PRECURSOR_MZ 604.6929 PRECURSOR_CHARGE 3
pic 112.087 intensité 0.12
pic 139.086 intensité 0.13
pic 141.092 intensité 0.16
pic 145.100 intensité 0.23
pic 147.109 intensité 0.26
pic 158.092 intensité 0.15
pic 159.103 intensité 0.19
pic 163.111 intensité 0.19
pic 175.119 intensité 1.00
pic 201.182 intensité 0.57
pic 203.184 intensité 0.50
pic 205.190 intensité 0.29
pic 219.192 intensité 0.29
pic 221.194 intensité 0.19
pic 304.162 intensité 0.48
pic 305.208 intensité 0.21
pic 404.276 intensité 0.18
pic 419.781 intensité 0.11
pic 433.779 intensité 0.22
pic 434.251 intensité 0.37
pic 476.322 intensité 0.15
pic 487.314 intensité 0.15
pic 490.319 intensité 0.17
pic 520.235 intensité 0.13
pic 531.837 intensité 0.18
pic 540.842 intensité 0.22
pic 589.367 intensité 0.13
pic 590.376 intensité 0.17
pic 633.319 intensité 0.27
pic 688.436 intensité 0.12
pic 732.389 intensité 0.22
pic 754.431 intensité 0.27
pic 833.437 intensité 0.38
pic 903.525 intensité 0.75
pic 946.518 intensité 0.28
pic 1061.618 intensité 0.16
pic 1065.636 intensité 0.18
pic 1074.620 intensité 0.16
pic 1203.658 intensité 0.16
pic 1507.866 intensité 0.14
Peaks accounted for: y1 (175.119) | y2 (304.162) | y4 (520.235) | y5 (633.319) | y6 (732.389) | y7 (833.437) | y8 (946.518) | b1 (434.251) | b2++ (433.779) | b3++ (490.319) | b4++ (540.842) | b5++ (590.376) | y1-NH3 (158.092) | b4-H2O++ (531.837) | imm R-NH3 (112.087)
Best candidate: [iTRAQ8plex]-EK[iTRAQ8plex]LTVLSEER, probability 99%
Theoretical neutral mass: 1811.0614 Da
Precursor error: -2.5 ppm
Share of listed intensity explained: 43%
Cleavages seen: 8 of 9
Observed mass: 1811.057 Da

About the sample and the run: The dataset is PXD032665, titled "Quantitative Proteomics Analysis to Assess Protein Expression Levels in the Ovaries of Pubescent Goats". The material is from Capra hircus. Conditions of this sample: strain: Anhui white goat; material: ovary; itraq mix: prepubertal and pubertal ovaries. Enzymatic digestion was performed using trypsin. Data were collected on Q Exactive HF.